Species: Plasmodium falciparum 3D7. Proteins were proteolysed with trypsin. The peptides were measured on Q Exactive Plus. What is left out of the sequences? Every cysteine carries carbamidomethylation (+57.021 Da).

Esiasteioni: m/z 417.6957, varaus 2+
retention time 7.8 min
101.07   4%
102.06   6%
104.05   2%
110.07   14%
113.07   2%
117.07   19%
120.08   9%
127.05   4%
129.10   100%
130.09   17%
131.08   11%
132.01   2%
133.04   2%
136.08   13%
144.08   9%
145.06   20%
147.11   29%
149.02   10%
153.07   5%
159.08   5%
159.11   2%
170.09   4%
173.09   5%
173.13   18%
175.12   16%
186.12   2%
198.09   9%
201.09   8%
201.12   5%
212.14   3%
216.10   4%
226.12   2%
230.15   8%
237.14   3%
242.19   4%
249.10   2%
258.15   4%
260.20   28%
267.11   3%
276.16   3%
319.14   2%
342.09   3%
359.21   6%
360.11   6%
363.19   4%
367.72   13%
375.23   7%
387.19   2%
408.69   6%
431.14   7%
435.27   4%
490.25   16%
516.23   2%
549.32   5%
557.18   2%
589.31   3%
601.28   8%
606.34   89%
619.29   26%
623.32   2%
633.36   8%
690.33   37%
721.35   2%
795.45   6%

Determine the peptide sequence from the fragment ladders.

Neutral precursor mass: 833.377 Da, from m/z 417.6957 at charge 2+.

The y ladder begins at 19.018 (water plus a proton) and is read from the C-terminus:
y1 147.11: +128.09 = K
y2 260.20: +113.09 = L/I
y3 375.23: +115.03 = D
y4 490.25: +115.02 = D
y5 619.29: +129.04 = E
y6 690.33: +71.04 = A
Between the last y ion and the whole peptide (MH+): 144.05 = a gap consistent with G + S

The b-ion series, read from the N-terminus, with a start of 1.007 (one proton):
b2 145.06: +144.05 = a gap consistent with G + S
b3 216.10: +71.04 = A

Partial sequence: [gap 144.05]AEDDLK. L = Leu or Ile.

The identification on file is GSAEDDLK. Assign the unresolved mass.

GS accounts for the 144.05 gap (calc. 144.053).
Total: 833.377 Da calculated, 833.377 Da from the precursor.

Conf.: 0.99
Peak identities:
m/z 147.11: y1
m/z 260.20: y2
m/z 375.23: y3
m/z 490.25: y4
m/z 619.29: y5
m/z 690.33: y6
m/z 145.06: b2
m/z 216.10: b3
m/z 129.10: y1-H2O
m/z 130.09: y1-NH3
m/z 242.19: y2-H2O
m/z 601.28: y5-H2O
m/z 127.05: b2-H2O
m/z 198.09: b3-H2O
m/z 557.18: b6-H2O
m/z 117.07: a2
m/z 408.69: parent-H2O^2
m/z 342.09: internal EDD-H2O
m/z 360.11: internal EDD
m/z 431.14: internal AEDD
m/z 102.06: Imm-E